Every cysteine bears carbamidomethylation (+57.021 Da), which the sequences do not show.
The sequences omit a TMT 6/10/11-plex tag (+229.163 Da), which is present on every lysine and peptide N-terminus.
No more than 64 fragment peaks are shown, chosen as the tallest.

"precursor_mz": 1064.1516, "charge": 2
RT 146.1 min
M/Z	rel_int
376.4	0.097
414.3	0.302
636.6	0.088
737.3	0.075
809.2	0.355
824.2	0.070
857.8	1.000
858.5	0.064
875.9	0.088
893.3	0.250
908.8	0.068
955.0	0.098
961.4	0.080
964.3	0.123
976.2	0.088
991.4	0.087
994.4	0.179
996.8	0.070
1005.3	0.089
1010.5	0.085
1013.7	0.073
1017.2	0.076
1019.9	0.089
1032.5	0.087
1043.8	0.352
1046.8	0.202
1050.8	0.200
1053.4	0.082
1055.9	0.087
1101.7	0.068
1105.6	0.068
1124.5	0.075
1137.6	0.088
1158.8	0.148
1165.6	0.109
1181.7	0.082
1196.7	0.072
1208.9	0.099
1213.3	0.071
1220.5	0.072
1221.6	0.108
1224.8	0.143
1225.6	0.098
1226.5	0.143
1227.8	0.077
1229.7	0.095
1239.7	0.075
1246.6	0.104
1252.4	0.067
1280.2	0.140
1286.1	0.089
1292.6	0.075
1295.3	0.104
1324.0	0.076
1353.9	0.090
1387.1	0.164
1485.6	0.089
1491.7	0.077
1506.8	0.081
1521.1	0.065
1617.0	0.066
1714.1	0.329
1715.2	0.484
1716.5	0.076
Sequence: IAPPPVVSSGPFLFIK [0.99]
Formula: C99[13C]8H169N19[15N]2O23; Calculated mass: 2126.2909 Da; Share of listed intensity explained: 37%; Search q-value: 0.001; Species: Homo sapiens; Observed mass: 2126.289 Da; Stretches of unproven order: P4-V6, G10-L13, F14-I15
Identified fragments:
376.4	y1
414.3	b2
636.6	y3
809.2	y13²⁺
857.8	y14²⁺
893.3	y15²⁺
1050.8	y7
1137.6	y8
1224.8	y9
1225.6	y9 isotope
1324.0	y10
1617.0	y13
1714.1	y14

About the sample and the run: Biological source: Homo sapiens. The study used BioID2 proximity labeling in intact cells to find proteins that selectively interact with the GTP-bound (active) form of Gαi1. Biotinylated proteins from cells expressing BioID2-tagged Gαi1 constructs, including a constitutively active mutant, were compared by TMT 10-plex quantitative proteomics. All conditions are multiplexed in one pooled, fractionated sample. The proteins had been digested by trypsin. Measured on Orbitrap Fusion (CID). Low-resolution MS/MS; allow 0.5 m/z on fragment masses.